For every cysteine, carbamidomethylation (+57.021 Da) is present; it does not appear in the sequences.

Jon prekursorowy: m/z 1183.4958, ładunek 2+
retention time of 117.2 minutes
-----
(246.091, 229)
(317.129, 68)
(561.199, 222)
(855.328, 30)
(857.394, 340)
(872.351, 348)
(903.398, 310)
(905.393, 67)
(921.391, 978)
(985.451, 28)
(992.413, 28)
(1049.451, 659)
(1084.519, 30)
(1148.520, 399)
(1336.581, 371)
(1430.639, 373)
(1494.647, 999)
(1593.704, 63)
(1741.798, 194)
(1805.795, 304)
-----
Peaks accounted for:
* 1494.65 = y15+
* 921.39 = y8+
* 1049.45 = y10+
* 1148.52 = y11+
* 1336.58 = y13+
* 872.35 = b8+
* 857.39 = y8-CH4SO+
* 903.40 = y18++
* 1805.80 = y18+
* 246.09 = b2+
* 561.20 = b5+
* 1741.80 = y18-CH4SO+
* 317.13 = b3+
* 1593.70 = y16+
* 1084.52 = y11-CH4SO+
* 855.33 = b8-NH3+
* 985.45 = y10-CH4SO+
Top hit: MNAEDPDVGTGMVGAPACGDVM(+15.99)R (0.90)
Mods: oxidation on M22; Formula: C93H152N28O36S4; Mass error: -1.5 ppm; Explained intensity: 92%; Bond coverage: 9 of 22; From protein: Iron-sulfur cluster assembly scaffold protein IscU (iscU, Q88PK7); Residues the ladder does not order: M1-N2, E4-D5, P6-D7, G9-T10, G11-M12, G14-A15, P16-R23

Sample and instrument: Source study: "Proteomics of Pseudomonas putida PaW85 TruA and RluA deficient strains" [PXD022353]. Species sampled: Pseudomonas putida KT2440. The sample: strain: PaW85 (KT2440 isogenic); material: whole cells; genotype: wild type; medium: M9 glucose + casamino acids; time: mid-log phase. Protease used: trypsin. The mass spectrometer used for acquisition was LTQ Orbitrap XL.